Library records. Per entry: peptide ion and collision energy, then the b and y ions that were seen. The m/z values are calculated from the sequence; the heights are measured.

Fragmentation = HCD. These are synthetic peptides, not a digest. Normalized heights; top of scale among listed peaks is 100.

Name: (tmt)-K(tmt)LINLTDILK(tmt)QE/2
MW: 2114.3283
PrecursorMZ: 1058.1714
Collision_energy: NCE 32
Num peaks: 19
587.428 62 b1
628.903 13 b7++
633.377 43 y3
700.512 31 b2
746.461 30 y4
813.596 28 b3
859.545 75 y5
920.616 100 b10++
927.639 25 b4
974.572 16 y6
984.645 72 b11++
1040.723 10 b5
1075.620 21 y7
1256.798 51 b7
1302.747 21 y9
1369.882 15 b8
1415.831 13 y10
1482.966 15 b9
1528.915 13 y11

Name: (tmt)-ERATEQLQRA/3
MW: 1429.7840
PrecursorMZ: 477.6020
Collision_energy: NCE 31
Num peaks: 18
246.156 11 y2
258.161 22 b2++
344.203 11 b4++
359.213 6 b1
374.215 33 y3
408.724 56 b5++
472.754 100 b6++
487.299 61 y4
529.296 78 b7++
536.797 17 y9++
593.325 78 b8++
615.357 78 y5
671.375 11 b9++
744.400 33 y6
816.441 6 b5
845.448 22 y7
916.485 17 y8
944.500 6 b6

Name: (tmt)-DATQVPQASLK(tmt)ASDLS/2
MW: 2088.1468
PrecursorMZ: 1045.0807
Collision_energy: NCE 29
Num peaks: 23
345.197 16 b1
416.234 10 b2
517.282 10 b3
645.341 50 b4
673.380 5 y11++
744.409 100 b5
799.469 26 b11++
834.988 11 b12++
849.488 6 y6
878.504 9 b13++
936.017 86 b14++
962.572 4 y7
969.520 3 b7
992.559 29 b15++
1040.557 7 b8
1049.604 11 y8
1120.641 5 y9
1248.700 2 y10
1345.752 76 y11
1444.821 7 y12
1572.879 3 y13
1673.927 2 y14
1744.964 3 y15

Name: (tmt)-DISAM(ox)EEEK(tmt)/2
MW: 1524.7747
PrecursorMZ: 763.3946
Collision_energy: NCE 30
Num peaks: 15
345.197 2 b1
376.276 1 y1
458.281 1 b2
505.318 1 y2
545.313 1 b3
616.350 1 b4
634.361 1 y3
763.386 100 b5
892.428 1 b6
910.439 1 y5
981.476 1 y6
1021.471 1 b7
1068.508 1 y7
1150.514 1 b8
1181.592 1 y8